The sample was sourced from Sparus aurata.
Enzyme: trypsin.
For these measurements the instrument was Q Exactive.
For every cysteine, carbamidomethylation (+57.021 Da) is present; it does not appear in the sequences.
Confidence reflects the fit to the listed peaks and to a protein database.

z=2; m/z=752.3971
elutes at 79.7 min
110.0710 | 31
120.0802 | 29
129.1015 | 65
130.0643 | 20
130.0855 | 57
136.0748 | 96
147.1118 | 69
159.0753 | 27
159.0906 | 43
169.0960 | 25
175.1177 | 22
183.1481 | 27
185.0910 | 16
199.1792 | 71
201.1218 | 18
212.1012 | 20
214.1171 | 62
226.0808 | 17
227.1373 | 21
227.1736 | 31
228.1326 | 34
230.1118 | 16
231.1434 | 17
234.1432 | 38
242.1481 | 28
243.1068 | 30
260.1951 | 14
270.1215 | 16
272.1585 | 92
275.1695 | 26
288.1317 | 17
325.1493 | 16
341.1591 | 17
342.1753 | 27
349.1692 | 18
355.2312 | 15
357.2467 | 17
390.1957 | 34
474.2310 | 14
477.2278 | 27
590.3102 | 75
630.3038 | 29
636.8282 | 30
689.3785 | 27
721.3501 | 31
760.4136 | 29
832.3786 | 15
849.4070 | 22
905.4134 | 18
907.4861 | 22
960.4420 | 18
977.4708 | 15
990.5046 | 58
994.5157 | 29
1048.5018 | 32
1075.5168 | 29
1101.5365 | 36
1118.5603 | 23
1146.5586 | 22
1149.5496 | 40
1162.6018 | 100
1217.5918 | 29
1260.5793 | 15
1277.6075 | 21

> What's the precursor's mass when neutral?
Take the m/z, subtract 1.00728, multiply what remains by 2, and you get 1502.780 Da.

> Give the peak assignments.
147.1118 = y1 +K | 234.1432 = y2 +S | 349.1692 = y3 +D | 477.2278 = y4 +Q | 590.3102 = y5 +L | 721.3501 = y6 +M | 849.4070 = y7 +Q | 977.4708 = y8 +Q | 1048.5018 = y9 +A | 1149.5496 = y10 +T | 1277.6075 = y11 +Q | 227.1736 = b2 +LL | 355.2312 = b3 +Q | 129.1015 = y1-H2O | 130.0855 = y1-NH3 | 832.3786 = y7-NH3 | 960.4420 = y8-NH3 | 1260.5793 = y11-NH3 | 630.3038 = y11-H2O++ | 199.1792 = a2

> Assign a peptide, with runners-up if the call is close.
LLQTAQQMLQDSK
Conf.: 0.99
Runners-up: none found

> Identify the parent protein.
protein kinase C (PKN1, A0A671YE33), residues 183 to 195.

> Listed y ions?
y1, y2, y3, y4, y5, y6, y7, y8, y9, y10 and y11.

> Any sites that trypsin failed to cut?
Zero.